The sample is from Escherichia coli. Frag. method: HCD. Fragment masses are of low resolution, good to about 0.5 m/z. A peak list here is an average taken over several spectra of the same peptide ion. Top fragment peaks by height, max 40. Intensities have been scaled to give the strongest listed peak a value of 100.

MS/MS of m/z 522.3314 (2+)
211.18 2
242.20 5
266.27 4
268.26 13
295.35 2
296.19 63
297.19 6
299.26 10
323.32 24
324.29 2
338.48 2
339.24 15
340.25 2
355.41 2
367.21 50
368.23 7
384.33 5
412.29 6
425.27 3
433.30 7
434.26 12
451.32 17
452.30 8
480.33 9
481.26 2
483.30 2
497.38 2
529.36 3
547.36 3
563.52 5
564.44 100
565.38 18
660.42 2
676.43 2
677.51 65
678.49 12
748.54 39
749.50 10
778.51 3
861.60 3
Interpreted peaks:
m/z 266.27: y2
m/z 323.32: y3
m/z 451.32: y4
m/z 564.44: y5
m/z 677.51: y6
m/z 748.54: y7
m/z 861.60: y8
m/z 296.19: b3
m/z 367.21: b4
m/z 480.33: b5
m/z 778.51: b8
m/z 433.30: y4-H2O
m/z 434.26: y4-NH3
m/z 547.36: y5-NH3
m/z 660.42: y6-NH3
m/z 268.26: a3
m/z 339.24: a4 or y6++
m/z 368.23: b4 iso1
m/z 481.26: b5 iso1
m/z 565.38: y5 iso1
m/z 678.49: y6 iso1
m/z 749.50: y7 iso1
Assignment: Q[-17.0265]ALAILQGL[+6.0201]K
Estimated probability: 99%
Modified residues: cyclisation to pyroglutamate on Q1 and a heavy SILAC label on L9
Formula: C42[13C]6H84N12O13
Theoretical neutral mass: 1042.6482 Da
Species: Escherichia coli